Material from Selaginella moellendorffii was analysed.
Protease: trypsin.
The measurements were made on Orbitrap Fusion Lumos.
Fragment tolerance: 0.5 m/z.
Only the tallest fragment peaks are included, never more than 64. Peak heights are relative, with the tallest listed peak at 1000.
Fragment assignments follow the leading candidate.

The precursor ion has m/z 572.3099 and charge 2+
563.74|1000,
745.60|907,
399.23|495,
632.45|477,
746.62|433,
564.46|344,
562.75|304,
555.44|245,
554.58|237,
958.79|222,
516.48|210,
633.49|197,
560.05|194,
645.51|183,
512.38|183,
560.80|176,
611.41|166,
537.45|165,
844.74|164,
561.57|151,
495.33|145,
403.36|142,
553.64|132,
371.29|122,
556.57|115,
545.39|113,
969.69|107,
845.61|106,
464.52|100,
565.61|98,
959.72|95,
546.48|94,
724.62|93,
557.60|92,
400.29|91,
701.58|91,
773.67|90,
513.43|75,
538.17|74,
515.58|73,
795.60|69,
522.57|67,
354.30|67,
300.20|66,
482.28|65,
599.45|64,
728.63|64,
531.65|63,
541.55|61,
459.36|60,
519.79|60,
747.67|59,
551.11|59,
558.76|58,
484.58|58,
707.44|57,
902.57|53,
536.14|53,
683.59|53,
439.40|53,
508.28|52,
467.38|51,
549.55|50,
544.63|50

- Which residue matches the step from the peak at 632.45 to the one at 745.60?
  Subtraction gives 113.15, which matches the residue mass of leucine or isoleucine (L/I) (113.08).

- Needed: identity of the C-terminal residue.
  Arginine, symbol R.

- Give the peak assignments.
  y4 (545.39), y5 (632.45), y6 (745.60), y7 (844.74), y8 (958.79), y9++ (515.58), b3 (300.20), b4 (399.23), b5 (512.38), b6 (599.45), b9 (969.69), b5-NH3 (495.33), a4 (371.29), parent-H2O++ (563.74), b4 isotope (400.29), b5 isotope (513.43), y5 isotope (633.49), y6 isotope (746.62), y7 isotope (845.61), y8 isotope (959.72)

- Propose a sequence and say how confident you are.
  NANVISEQLR - firm, 99%